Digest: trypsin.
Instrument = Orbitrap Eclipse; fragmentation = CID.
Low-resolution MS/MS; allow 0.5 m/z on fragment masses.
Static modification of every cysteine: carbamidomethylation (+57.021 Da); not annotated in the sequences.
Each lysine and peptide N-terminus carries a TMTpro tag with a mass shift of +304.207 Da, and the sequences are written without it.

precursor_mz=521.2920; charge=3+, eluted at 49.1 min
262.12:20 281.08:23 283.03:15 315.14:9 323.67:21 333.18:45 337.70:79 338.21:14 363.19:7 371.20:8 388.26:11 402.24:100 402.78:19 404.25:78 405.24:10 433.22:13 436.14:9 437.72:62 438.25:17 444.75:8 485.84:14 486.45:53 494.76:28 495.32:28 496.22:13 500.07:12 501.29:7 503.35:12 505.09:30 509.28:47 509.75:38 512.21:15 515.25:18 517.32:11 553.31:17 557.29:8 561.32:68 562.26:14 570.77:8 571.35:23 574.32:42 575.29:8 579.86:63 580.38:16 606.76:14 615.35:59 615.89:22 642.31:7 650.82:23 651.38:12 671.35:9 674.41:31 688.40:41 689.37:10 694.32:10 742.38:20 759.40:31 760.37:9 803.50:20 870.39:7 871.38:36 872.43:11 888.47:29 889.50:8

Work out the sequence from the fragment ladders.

The 3+ precursor ion, m/z 521.2920, has neutral mass 1560.854 Da.

y series, C-terminal end first, starting from the mass of water plus a proton (19.018):
y2 262.12: +243.10 = a gap, perhaps D + Q, or E + N, or G + W, or R + S
y3 333.18: +71.06 = A
y4 404.25: +71.07 = A
y5 517.32: +113.07 = L/I
y6 574.32: +57.00 = G
y7 688.40: +114.08 = N
y8 759.40: +71.00 = A
y9 888.47: +129.07 = E
Going from the last y ion to the whole peptide (MH+): 673.39 = an unread stretch

b ladder as read from the N-terminus, with a proton (1.007) as the base:
b1 433.22: +432.21 = Q with the terminal +304.21
b2 561.32: +128.10 = Q
b3 674.41: +113.09 = L/I
b4 803.50: +129.09 = E

Sequence with mass gaps: QQLEANGLAA(243.10 Da). Mass does not tell L from I, so L stands for either.

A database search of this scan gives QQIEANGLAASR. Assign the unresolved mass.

Gap 243.10 -> SR (243.133)
Calculated mass 1560.854 Da; observed 1560.854 Da.

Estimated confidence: 0.99
Peak annotations:
y2: 262.12
y3: 333.18
y4: 404.25
y5: 517.32
y6: 574.32
y7: 688.40
y8: 759.40
y9: 888.47
y9++: 444.75
b1: 433.22
b2: 561.32
b3: 674.41
b4: 803.50
b6++: 494.76
b8++: 579.86
b9++: 615.35
b10++: 650.82
b11++: 694.32
y3-H2O: 315.14
y6-NH3: 557.29
y7-NH3: 671.35
y8-NH3: 742.38
y9-H2O: 870.39
b2 iso1: 562.26
y6 iso1: 575.29
y7 iso1: 689.37
y8 iso1: 760.37
y9 iso1: 889.50